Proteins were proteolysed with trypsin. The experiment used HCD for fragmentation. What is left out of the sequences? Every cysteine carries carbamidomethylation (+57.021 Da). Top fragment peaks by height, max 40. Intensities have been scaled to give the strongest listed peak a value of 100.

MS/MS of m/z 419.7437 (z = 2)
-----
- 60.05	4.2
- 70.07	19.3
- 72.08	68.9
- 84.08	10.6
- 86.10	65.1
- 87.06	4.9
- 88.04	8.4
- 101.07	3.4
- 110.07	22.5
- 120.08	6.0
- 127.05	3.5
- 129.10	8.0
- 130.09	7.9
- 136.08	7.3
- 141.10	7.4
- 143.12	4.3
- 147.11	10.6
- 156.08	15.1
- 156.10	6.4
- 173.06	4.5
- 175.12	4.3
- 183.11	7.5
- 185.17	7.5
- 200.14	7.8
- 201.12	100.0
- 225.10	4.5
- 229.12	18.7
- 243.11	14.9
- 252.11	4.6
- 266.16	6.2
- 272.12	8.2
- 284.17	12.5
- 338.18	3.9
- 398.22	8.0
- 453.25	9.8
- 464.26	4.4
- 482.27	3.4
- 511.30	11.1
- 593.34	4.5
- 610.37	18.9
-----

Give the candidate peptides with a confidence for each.
DIVLNHK, 0.99

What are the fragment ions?
72.08 immonium V | 84.08 immonium K-NH3 | 86.10 immonium L/I | 87.06 immonium N | 88.04 a1 | 110.07 immonium H | 129.10 y1-H2O | 130.09 y1-NH3 | 147.11 y1 | 201.12 a2 | 229.12 b2 | 252.11 int NH | 266.16 y2-H2O | 284.17 y2 | 398.22 y3 | 464.26 int VLNH | 511.30 y4 | 593.34 y5-NH3 | 610.37 y5

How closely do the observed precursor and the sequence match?
A theoretical m/z of 419.7427 puts the error at +2.4 ppm.

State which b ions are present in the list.
b2.

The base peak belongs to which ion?
That's a2 at m/z 201.12, in other words the first 2 residues (DI), charge 1+, minus CO.

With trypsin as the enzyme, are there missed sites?
Missed sites: 0.